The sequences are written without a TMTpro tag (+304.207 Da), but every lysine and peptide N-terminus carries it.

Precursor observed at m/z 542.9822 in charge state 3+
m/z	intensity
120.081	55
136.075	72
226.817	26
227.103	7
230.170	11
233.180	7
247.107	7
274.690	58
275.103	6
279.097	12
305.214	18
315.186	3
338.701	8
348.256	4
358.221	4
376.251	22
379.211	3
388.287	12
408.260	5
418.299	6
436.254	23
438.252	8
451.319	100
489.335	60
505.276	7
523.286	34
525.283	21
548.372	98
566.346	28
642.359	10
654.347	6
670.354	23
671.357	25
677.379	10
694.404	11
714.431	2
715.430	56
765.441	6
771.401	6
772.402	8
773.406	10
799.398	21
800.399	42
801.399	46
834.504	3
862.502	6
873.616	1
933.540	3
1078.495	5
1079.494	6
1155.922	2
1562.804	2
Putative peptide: ALPEFAQDK
Chance of being right: 99%
Monoisotopic mass: 1625.9274 Da
Backbone bonds with an ion: 7 of 8
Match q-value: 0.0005
Observed mass: 1625.925 Da
Assignments:
451.319,y(1)
489.335,b(2)
715.430,b(4)
120.081,F immonium
566.346,y(2)
376.251,b(1)
305.214,intact tag
694.404,y(3)
677.379,y(3)-NH3
338.701,y(3)-H2O++
765.441,y(4)
862.502,b(5)
348.256,a(1)
933.540,b(6)
834.504,a(5)

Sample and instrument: Protease: trypsin. The instrument in this experiment was Orbitrap Fusion Lumos.